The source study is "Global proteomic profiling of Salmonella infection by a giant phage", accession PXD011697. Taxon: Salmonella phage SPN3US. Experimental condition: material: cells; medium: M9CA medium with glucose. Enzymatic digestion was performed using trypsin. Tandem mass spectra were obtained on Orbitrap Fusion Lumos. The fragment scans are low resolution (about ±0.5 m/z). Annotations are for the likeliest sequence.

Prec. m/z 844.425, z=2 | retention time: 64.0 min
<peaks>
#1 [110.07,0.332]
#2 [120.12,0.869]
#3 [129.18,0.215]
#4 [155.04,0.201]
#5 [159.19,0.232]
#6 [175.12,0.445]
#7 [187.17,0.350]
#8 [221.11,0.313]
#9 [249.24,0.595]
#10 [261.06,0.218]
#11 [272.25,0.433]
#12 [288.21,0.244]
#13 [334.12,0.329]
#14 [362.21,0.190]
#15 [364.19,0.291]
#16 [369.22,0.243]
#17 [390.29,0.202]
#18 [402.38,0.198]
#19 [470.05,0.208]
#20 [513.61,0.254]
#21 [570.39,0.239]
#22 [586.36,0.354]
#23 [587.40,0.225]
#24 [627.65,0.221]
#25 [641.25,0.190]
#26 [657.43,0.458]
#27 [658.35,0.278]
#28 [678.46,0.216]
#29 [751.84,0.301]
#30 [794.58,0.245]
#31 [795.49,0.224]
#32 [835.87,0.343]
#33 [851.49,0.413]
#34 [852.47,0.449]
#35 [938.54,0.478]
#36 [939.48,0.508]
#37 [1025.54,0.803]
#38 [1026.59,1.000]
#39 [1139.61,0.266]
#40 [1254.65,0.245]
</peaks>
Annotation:
175.12  y1 +R
288.21  y2 +L
586.36  y5 +GQL
657.43  y6 +A
794.58  y7 +H
851.49  y8 +G
938.54  y9 +S
470.05  y9^2
1025.54  y10 +S
513.61  y10^2
627.65  y12^2 +DL
751.84  y14^2 +FT
187.17  b2 +GE
334.12  b3 +F
159.19  a2
110.07  imm. H
120.12  imm. F
Best hit: GEFTDLSSGHAGQLLR
Chance of being right: 99%
PTMs: none
Elemental formula: C72H114N22O25
Explained intensity: 47%
Backbone bonds with an ion: 11 of 15
Neutral mass: 1686.835 Da